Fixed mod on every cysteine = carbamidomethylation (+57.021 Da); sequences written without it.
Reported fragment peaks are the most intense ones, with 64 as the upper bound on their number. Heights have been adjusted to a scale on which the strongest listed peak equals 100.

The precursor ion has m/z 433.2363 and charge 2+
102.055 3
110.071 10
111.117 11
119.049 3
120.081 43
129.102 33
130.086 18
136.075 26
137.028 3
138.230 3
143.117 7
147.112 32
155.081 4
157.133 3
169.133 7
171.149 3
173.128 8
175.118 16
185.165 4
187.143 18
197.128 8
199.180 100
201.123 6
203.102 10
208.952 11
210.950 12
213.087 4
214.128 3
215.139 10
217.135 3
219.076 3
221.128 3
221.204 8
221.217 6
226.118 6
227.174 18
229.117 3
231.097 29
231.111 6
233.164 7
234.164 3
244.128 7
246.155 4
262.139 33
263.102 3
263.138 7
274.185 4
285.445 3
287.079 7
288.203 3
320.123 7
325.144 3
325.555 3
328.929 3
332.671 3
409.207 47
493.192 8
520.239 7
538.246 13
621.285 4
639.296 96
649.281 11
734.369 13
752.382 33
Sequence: LLTEFN[Deamidated]K
How sure: very strong, 99%
Formula: C40H64N8O13; Monoisotopic mass: 864.4593 Da; Intensity explained: 71%; Bonds covered: 6 of 6; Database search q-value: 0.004; Neutral mass: 864.458 Da
Explained peaks: y1 +K at 147.112, y2 +N[Deamidated] at 262.139, y3 +F at 409.207, y4 +E at 538.246, y5 +T at 639.296, y6 +L at 752.382, b2 +LL at 227.174, y1-H2O at 129.102, y1-NH3 at 130.086, y2-H2O at 244.128, y4-H2O at 520.239, y5-H2O at 621.285, y6-H2O at 734.369, a2 at 199.180, internal LT-CO at 187.143, internal LT-H2O at 197.128, internal TE-CO at 203.102, internal TE-H2O at 213.087, internal LT at 215.139, internal TE at 231.097, internal FN[Deamidated] at 263.102, internal TEFN[Deamidated] at 493.192, imm. E at 102.055, imm. F at 120.081

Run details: Species of origin: Homo sapiens. Conditions of this sample: material: ancient dental calculus. The proteins underwent trypsin digestion.